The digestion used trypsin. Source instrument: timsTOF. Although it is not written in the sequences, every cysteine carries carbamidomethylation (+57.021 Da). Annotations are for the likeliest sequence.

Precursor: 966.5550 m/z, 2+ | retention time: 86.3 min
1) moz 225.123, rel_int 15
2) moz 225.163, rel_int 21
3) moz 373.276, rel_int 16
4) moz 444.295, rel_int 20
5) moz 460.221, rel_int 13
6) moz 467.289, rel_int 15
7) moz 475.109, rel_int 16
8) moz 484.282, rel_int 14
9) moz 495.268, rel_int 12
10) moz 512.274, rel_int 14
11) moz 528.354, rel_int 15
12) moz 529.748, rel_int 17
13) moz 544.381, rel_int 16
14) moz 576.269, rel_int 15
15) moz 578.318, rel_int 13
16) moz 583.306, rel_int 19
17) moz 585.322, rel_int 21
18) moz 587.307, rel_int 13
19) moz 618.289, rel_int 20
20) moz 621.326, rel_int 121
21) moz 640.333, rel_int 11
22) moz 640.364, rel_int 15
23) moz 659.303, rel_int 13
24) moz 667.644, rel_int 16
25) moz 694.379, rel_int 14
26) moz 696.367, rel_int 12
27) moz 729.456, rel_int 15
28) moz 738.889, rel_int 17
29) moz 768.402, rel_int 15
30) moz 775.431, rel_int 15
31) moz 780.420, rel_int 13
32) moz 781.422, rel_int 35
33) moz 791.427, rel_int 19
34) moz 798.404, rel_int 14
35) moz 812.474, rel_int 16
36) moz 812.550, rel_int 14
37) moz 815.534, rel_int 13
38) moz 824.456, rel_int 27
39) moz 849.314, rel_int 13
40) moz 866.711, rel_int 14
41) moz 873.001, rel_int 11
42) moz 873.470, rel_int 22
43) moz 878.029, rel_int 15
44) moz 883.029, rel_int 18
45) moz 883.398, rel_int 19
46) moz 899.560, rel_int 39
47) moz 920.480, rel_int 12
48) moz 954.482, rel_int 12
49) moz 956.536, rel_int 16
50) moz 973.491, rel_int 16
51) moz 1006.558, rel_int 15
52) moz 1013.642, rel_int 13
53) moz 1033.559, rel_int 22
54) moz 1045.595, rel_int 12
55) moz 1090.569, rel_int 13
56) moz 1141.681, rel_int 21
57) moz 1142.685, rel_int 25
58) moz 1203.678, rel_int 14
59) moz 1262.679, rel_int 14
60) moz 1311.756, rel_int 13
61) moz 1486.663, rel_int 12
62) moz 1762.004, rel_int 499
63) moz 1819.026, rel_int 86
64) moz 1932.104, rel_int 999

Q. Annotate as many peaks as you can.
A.
m/z 373.276: y3 +LLK
m/z 729.456: y7
m/z 899.560: y9 +GI
m/z 1141.681: y11 +EL
m/z 1762.004: y17
m/z 1819.026: y18 +G
m/z 621.326: b6
m/z 791.427: b8 +GL
m/z 920.480: b9 +E
m/z 1033.559: b10 +L
m/z 1090.569: b11 +G
m/z 1203.678: b12 +I
m/z 824.456: y16-NH3++
m/z 873.001: y17-NH3++
m/z 1932.104: precursor
m/z 1142.685: y11 isotope

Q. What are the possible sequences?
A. LGPPQQGLELGIGEGILLK, 99%